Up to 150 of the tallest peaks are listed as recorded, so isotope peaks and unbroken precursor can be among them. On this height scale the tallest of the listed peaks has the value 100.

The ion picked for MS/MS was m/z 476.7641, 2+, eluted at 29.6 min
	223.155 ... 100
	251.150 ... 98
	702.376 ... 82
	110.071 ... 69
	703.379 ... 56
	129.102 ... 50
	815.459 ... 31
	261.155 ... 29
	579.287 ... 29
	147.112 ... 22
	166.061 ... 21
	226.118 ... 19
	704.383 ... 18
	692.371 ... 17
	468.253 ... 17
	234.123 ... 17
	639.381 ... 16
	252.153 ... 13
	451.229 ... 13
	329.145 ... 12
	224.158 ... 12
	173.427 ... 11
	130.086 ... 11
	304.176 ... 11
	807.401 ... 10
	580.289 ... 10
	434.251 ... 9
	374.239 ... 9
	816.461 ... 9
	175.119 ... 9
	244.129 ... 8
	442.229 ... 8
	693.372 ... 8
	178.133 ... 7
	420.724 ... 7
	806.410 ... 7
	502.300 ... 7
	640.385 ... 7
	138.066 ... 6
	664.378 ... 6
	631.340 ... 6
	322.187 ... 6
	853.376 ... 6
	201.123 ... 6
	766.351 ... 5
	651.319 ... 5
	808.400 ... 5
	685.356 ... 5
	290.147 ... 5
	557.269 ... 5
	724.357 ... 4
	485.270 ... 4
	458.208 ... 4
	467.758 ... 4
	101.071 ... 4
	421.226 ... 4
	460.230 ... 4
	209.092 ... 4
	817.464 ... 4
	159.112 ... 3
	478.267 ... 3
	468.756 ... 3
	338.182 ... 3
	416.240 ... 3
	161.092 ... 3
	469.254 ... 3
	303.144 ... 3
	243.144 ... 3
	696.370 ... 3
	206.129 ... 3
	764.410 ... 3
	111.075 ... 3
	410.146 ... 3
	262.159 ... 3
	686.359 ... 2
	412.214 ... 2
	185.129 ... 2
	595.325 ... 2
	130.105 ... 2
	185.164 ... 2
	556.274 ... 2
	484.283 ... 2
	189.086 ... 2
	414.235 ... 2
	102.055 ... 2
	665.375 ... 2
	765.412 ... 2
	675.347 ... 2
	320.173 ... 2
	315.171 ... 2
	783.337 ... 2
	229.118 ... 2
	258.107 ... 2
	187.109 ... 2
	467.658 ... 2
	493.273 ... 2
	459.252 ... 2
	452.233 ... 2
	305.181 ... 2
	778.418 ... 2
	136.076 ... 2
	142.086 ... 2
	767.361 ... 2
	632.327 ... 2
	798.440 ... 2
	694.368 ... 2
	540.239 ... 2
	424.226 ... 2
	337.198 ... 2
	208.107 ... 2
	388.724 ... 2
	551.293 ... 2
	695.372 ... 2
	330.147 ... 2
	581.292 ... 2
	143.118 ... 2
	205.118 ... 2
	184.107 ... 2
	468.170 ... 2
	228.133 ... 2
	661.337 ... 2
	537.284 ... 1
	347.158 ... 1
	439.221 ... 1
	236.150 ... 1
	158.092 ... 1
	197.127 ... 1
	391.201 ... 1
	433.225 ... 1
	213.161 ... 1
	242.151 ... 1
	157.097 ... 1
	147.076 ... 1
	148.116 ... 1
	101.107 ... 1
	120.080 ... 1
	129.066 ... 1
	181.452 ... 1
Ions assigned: 223.155 is a2 | 251.150 is b2 | 702.376 is y6 | 110.071 is H immonium | 703.379 is y6 13C | 129.102 is y1-H2O | 815.459 is y7 | 261.155 is y2 | 579.287 is b5 | 147.112 is y1 | 226.118 is b4^2 | 704.383 is y6 13C2 | 692.371 is b6 | 468.253 is precursor-NH3^2 | 252.153 is b2 13C | 451.229 is b4 | 329.145 is int AEQ | 224.158 is a2 13C | 130.086 is y1-NH3 | 304.176 is b3-H2O | 580.289 is b5 13C | 374.239 is y3 | 816.461 is y7 13C | 244.129 is y2-NH3 | 442.229 is int IAEQ | 693.372 is b6 13C | 806.410 is b7 | 502.300 is y4 | 664.378 is a6 | 631.340 is y5 | 322.187 is b3 | 685.356 is y6-NH3 | 290.147 is b5^2 | 485.270 is y4-NH3 | 467.758 is precursor-H2O^2 | 101.071 is Q immonium | 817.464 is y7 13C2 | 468.756 is precursor-NH3^2 13C | 469.254 is precursor-NH3^2 13C2 | 243.144 is y2-H2O | 111.075 is H immonium 13C | 262.159 is y2 13C | 686.359 is y6-NH3 13C | 185.129 is int IA | 130.105 is y1-H2O 13C | 102.055 is E immonium | 665.375 is a6 13C | 675.347 is b6-NH3 | 258.107 is int EQ | 452.233 is b4 13C | 305.181 is b3-H2O 13C | 778.418 is a7 | 798.440 is y7-NH3 | 551.293 is a5 | 330.147 is int AEQ 13C | 581.292 is b5 13C2 | 228.133 is int LN | 242.151 is int QL | 148.116 is y1 13C | 101.107 is K immonium
Top candidate: HIAEQLNK (99%)
Monoisotopic mass: 951.5138 Da; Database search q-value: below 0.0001; Precursor neutral mass: 951.514 Da; Residues whose order the peaks leave open: none

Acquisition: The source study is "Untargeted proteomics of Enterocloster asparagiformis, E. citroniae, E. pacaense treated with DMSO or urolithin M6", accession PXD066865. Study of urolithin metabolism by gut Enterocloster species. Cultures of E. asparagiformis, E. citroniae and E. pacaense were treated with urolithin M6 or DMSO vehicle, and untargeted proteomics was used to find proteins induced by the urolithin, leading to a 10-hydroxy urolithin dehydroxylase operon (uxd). Sample conditions: material: cell lysate; treatment: vehicle (DMSO); time: 4 h. Protein digestion was performed with trypsin. The measurements were made on Orbitrap Fusion.